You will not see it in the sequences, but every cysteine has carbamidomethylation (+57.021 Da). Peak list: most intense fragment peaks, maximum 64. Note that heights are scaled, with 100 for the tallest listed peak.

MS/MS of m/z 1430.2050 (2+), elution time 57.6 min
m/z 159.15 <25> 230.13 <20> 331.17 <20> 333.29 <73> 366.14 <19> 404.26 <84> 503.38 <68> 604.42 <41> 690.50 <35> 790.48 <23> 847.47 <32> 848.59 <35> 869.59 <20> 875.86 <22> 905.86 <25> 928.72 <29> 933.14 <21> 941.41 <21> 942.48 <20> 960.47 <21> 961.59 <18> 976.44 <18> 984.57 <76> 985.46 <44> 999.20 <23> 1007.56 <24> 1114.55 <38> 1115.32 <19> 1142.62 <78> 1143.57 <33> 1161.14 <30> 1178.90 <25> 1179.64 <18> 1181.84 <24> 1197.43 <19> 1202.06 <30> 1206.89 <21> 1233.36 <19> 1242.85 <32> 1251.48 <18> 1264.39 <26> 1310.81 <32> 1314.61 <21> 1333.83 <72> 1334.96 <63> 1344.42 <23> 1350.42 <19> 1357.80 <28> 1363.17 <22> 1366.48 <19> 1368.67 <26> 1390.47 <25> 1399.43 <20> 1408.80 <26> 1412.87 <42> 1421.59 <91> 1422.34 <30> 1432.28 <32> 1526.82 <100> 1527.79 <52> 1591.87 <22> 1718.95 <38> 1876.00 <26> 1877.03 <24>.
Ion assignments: no assignments
Match: not identified

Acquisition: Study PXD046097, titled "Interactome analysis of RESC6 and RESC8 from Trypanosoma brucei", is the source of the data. The sample derives from Trypanosoma brucei. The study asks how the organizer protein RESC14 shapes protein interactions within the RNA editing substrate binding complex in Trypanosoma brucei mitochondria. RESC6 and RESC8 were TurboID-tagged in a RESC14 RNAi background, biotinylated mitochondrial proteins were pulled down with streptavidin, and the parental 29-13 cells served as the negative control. The sample: strain: procyclic form 29-13; material: mitochondrial extract; extract: streptavidin pulldown of biotinylated proteins; genotype: parental (no TurboID). The protein sample was treated with trypsin for digestion. Instrument: Orbitrap Fusion Lumos; fragmentation: HCD. The fragment scans are low resolution (about ±0.5 m/z).